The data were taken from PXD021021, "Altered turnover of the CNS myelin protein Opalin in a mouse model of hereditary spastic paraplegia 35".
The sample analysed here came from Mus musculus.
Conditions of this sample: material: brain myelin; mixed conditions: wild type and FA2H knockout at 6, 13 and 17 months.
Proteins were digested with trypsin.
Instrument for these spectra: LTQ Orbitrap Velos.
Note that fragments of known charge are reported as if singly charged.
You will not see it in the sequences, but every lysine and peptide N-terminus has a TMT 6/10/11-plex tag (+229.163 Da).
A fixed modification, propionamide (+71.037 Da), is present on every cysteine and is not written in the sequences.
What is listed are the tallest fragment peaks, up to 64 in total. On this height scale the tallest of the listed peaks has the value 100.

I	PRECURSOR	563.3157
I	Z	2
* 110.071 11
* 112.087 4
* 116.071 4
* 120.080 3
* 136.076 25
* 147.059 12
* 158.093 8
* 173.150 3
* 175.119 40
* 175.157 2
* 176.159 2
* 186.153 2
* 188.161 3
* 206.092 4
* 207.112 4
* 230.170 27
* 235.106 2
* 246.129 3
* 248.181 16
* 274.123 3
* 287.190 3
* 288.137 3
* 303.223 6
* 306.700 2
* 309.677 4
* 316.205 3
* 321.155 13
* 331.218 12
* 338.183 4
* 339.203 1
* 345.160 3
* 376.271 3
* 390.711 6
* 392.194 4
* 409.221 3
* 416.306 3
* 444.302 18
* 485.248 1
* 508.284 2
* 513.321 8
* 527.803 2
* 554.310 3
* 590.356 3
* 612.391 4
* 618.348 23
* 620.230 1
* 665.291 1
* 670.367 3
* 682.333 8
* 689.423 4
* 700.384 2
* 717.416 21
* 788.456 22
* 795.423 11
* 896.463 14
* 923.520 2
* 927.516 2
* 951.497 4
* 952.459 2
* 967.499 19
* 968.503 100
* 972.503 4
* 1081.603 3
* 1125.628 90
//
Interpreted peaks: 175.119 -> y1; 338.183 -> y2; 409.221 -> y3; 508.284 -> y4; 682.333 -> y5; 795.423 -> y6; 331.218 -> b1; 444.302 -> b2; 618.348 -> b3; 717.416 -> b4; 788.456 -> b5; 158.093 -> y1-NH3; 321.155 -> y2-NH3; 392.194 -> y3-NH3; 303.223 -> a1; 416.306 -> a2; 590.356 -> a3; 689.423 -> a4; 554.310 -> prec-H2O^2+; 1125.628 -> prec; 345.160 -> int(CVA); 112.087 -> R-NH3 immonium; 136.076 -> Y immonium; 230.170 -> cleaved tag
ID: TICVAYR
Reliability: almost certain, 99%
Lower-ranked matches: n/a
Mods: only the fixed ones; Formula: C47[13C]4H85N12[15N]O13S; Calculated monoisotopic mass: 1124.6215 Da; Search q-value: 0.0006; Protein: Plasma membrane calcium-transporting ATPase 2 (Atp2b2, Q9R0K7); Position in protein: 626-632; Neutral mass: 1124.617 Da; Stretches of unproven order: none